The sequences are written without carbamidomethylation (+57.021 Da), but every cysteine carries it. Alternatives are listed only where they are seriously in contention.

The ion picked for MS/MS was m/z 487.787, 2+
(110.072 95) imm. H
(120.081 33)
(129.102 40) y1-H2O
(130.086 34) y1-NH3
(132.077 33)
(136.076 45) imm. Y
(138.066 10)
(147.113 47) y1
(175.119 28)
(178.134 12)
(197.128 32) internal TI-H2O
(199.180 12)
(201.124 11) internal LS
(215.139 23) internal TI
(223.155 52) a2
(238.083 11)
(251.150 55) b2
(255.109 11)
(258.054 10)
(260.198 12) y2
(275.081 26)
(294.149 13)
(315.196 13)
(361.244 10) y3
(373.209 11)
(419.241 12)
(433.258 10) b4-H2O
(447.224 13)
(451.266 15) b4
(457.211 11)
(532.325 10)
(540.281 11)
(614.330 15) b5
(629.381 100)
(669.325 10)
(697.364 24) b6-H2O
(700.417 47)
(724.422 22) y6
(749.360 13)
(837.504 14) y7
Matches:
#1 HLSIYTIK - almost certain
PTMs: none; Formula: C46H75N11O12; Monoisotopic mass: 973.5597 Da; Share of listed intensity explained: 55%; Bond coverage: 6 of 7; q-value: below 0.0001; Measured neutral mass: 973.559 Da; Order taken from the database: S3-I4
Probably mixed in: NCAPIMLR [z=2] - 175.119: y1; 275.081: b2; 419.241: y3; 532.325: y4; 629.381: y5; 700.417: y6

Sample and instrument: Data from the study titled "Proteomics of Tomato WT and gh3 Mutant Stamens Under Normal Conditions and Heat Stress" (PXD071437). The material is from Solanum lycopersicum. Protease for the digest: trypsin. Instrument = Q Exactive.